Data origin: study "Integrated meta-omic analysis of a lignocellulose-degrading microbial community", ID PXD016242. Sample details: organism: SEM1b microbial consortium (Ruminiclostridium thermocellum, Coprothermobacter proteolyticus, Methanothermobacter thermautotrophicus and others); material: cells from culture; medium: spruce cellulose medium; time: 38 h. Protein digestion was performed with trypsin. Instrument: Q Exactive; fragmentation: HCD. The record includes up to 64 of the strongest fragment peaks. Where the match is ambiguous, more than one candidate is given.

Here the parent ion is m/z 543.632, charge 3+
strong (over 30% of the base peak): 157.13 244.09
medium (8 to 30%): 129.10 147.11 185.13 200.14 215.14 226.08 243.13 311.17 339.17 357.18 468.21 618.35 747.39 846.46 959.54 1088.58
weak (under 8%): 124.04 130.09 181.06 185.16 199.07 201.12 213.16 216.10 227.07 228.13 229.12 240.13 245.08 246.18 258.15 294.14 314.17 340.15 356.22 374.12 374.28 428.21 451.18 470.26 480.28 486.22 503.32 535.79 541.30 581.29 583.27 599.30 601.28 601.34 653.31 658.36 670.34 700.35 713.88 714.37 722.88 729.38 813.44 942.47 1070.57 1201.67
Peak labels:
* 157.13 = a2
* 244.09 = internal EN
* 747.39 = y6
* 846.46 = y7
* 185.13 = b2
* 959.54 = y8
* 1088.58 = y9
* 129.10 = y1-H2O
* 226.08 = internal EN-H2O
* 243.13 = internal IE
* 357.18 = internal IEN
* 200.14 = internal NI-CO
* 618.35 = y5
* 339.17 = internal IEN-H2O
* 215.14 = internal IE-CO
* 147.11 = y1
* 503.32 = y4
* 722.88 = y12++
* 374.28 = y3
* 228.13 = internal NI
* 1201.67 = y10
* 486.22 = internal ENIE
* 714.37 = y12-H2O++ isotope
* 729.38 = y6-H2O
* 1070.57 = y9-H2O
* 246.18 = y2
* 713.88 = y12-H2O++
* 240.13 = internal EK-H2O
* 130.09 = y1-NH3
* 541.30 = b5
* 670.34 = b6
* 185.16 = internal LV-CO
* 658.36 = y11++
* 601.34 = y10++
* 428.21 = b4
* 227.07 = internal ED-H2O
* 535.79 = y9-H2O++
* 470.26 = internal IENI
* 216.10 = internal EN-CO
* 374.12 = internal EDE
* 201.12 = internal VE-CO
* 356.22 = internal IEL
* 314.17 = b3
* 229.12 = internal VE
* 653.31 = b6-NH3
* 480.28 = y8++
* 245.08 = internal ED
* 258.15 = internal EK
* 213.16 = internal LV
Proposed peptide: AIENIELVEDEKVK
Estimated probability: 99%
Chemical formula: C71H121N17O26 | Calculated monoisotopic mass: 1627.8669 Da | Explained intensity: 89% | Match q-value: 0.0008 | Source protein: Pyruvate flavodoxin/ferredoxin oxidoreductase domain protein (Cthe_2392, A3DI15) | Species: Acetivibrio thermocellus | Peptide ends: one end was not made by the enzyme